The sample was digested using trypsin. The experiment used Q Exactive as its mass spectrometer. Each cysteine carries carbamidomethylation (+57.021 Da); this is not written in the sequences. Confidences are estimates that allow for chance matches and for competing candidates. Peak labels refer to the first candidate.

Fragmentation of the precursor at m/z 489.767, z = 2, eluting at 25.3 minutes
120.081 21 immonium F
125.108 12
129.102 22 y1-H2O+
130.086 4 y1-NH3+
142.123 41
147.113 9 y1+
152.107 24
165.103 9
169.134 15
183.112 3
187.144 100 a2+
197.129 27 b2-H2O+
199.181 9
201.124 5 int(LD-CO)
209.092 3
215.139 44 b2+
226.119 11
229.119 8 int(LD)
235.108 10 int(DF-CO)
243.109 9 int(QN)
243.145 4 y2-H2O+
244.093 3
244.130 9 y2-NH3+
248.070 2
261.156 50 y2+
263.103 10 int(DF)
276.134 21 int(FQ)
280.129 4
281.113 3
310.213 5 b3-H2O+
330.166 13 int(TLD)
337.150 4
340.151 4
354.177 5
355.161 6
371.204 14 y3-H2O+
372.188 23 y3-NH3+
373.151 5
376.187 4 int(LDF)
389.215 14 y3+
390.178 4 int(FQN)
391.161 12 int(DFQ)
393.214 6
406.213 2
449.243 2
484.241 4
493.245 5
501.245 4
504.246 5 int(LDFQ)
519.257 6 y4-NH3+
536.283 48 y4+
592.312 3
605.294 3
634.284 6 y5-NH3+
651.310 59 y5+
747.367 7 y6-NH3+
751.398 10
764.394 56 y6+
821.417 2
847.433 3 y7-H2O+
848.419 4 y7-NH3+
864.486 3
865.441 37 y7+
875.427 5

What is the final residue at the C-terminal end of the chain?
Lysine, i.e. K.

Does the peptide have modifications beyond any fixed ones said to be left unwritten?
No modification to report.

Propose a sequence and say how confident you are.
LTLDFQNK - 99%

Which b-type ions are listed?
b2.

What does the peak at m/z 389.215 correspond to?
m/z 389.215 is due to y3+, that is, the last 3 residues (QNK), charge 1+.